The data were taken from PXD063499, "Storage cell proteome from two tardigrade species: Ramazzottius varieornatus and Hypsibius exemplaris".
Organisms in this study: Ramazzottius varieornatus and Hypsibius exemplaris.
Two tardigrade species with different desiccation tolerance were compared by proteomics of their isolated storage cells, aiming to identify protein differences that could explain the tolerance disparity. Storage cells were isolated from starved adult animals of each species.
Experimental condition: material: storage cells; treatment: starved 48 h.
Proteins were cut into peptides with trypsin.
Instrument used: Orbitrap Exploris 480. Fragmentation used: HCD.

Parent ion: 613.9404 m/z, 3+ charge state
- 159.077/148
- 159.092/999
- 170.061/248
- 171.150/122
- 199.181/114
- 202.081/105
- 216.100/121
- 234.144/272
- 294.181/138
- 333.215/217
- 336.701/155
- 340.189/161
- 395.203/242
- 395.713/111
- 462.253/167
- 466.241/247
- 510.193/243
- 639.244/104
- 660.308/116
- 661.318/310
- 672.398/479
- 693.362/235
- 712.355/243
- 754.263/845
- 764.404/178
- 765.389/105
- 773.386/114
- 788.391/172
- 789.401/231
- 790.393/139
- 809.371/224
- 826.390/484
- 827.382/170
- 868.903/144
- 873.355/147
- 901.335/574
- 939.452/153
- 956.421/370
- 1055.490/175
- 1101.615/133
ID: HADN(+0.98)AEDFLNSYEVSK [probable, 90%]
Molecular formula: C79H114N20O31
Calculated mass: 1838.7959 Da
Precursor error: +1.9 ppm
Stretches of unproven order: H1-A5, S11-Y12, S15-K16
Assignments: y2 at 234.144, y3 at 333.215, y4 at 462.253, b5 at 510.193, b6 at 639.244, y6 at 712.355, b7 at 754.263, y7-NH3 at 809.371, y7 at 826.390, b8 at 901.335